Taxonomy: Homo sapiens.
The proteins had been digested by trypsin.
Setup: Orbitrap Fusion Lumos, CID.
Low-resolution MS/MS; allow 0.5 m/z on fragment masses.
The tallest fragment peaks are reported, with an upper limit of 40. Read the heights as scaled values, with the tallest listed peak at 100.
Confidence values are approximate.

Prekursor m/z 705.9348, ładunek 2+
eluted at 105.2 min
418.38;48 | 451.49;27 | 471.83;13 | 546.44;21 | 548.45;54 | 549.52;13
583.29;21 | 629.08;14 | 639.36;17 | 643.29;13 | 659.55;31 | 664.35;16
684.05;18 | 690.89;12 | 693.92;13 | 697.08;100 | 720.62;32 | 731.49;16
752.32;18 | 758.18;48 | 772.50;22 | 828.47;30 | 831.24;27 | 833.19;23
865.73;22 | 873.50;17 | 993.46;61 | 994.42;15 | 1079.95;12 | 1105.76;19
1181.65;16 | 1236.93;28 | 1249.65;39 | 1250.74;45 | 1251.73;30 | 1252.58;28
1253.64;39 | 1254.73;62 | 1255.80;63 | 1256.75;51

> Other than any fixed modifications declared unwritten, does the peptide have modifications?
Yes. What should be reported: a TMTpro tag on the N-terminus.

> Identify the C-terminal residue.
R (arginine).

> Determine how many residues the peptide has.
9 amino acid residues.

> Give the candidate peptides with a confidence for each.
* (tmtpro)-LQILTSYLR: high

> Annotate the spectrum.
{"b1": 418.38, "y3": 451.49, "b2": 546.44, "y5": 639.36, "b3": 659.55, "prec-H2O 2+": 697.08, "y6": 752.32, "b4": 772.50, "y7": 865.73, "b5": 873.50, "y8": 993.46, "y8 M+1": 994.42, "b7-H2O": 1105.76, "b8": 1236.93}

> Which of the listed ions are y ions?
y3, y5, y6, y7 and y8.

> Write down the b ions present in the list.
b1, b2, b3, b4, b5 and b8.